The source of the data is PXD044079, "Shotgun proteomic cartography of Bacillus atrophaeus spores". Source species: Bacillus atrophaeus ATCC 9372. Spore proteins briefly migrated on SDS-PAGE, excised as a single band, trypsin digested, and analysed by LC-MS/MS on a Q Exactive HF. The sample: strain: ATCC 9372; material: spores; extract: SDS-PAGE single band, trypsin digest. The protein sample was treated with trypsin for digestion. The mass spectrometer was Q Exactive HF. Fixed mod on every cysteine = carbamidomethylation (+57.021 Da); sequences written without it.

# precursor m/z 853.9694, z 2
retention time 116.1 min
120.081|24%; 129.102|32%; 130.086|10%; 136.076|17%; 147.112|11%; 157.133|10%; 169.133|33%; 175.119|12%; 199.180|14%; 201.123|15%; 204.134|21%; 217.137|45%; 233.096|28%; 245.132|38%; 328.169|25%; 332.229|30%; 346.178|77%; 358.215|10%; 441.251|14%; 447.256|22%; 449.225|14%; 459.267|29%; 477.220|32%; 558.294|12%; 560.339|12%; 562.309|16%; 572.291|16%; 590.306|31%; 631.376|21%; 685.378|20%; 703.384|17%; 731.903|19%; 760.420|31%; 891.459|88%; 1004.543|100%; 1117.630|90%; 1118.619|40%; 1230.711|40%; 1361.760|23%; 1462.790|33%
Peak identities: y1 +K = 147.112 | y2 +G = 204.134 | y3 +K = 332.229 | y4 +D = 447.256 | y5 +L = 560.339 | y6 +A = 631.376 | y7 +E = 760.420 | y8 +M = 891.459 | y9 +I = 1004.543 | y10 +L = 1117.630 | y11 +L = 1230.711 | y12 +M = 1361.760 | y13 +T = 1462.790 | y13++ = 731.903 | b2 +IM = 245.132 | b3 +T = 346.178 | b4 +M = 477.220 | b5 +L = 590.306 | b6 +L = 703.384 | y1-H2O = 129.102 | y1-NH3 = 130.086 | b3-H2O = 328.169 | b5-H2O = 572.291 | b6-H2O = 685.378 | a2 = 217.137 | a4 = 449.225 | a5 = 562.309 | int. MT = 233.096 | int. MLL = 358.215
Top candidate: IMTMLLIMEALDKGK (99%)
Formula: C75H135N17O21S3
Monoisotopic mass: 1705.9181 Da
Mass error: +3.6 ppm
Cleavages seen: 13 of 14
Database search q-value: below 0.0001
Protein: serine-type D-Ala-D-Ala carboxypeptidase (BATR1942_10020, A0ABM5LYH5)
Position in protein: 68-82
Taxon: Bacillus atrophaeus
Neutral mass: 1705.924 Da
Residues whose order the peaks leave open: I1-M2